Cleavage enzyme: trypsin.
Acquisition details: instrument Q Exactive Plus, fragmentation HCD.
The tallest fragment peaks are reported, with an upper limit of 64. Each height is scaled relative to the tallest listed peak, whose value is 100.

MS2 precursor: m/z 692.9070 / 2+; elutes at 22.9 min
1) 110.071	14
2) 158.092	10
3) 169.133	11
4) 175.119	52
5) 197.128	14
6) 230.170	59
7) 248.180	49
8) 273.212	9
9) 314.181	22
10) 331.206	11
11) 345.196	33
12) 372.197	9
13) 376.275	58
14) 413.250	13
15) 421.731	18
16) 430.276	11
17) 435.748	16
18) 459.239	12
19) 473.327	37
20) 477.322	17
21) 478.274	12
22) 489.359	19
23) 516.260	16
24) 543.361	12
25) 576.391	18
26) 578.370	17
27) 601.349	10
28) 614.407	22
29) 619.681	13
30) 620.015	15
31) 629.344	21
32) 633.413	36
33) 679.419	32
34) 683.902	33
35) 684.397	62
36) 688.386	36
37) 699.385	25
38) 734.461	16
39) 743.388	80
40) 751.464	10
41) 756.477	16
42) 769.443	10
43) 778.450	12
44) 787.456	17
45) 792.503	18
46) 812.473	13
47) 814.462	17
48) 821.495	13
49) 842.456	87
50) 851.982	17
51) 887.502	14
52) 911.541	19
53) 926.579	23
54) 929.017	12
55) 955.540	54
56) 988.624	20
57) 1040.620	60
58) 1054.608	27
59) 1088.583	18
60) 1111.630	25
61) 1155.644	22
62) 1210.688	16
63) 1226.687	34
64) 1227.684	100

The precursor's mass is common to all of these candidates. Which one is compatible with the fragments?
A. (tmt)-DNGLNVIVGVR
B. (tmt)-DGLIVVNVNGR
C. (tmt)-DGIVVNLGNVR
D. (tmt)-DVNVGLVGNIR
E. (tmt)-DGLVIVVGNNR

The answer is A. Count of matched b and y ions: 17 for A, 4 for B, 5 for C, 4 for D and 4 for E.

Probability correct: 0.99
Explained peaks:
y1-NH3: 158.092
y1: 175.119
intact tag: 230.170
y3-NH3: 314.181
y3: 331.206
b1: 345.196
y4-NH3: 413.250
y4: 430.276
b2: 459.239
b3: 516.260
y5: 543.361
a4: 601.349
b4: 629.344
parent-H2O++: 683.902
parent-NH3++: 684.397
b5: 743.388
y7: 756.477
a6: 814.462
b6: 842.456
y9: 926.579
b7: 955.540
y10: 1040.620
b8: 1054.608
b9: 1111.630
b10: 1210.688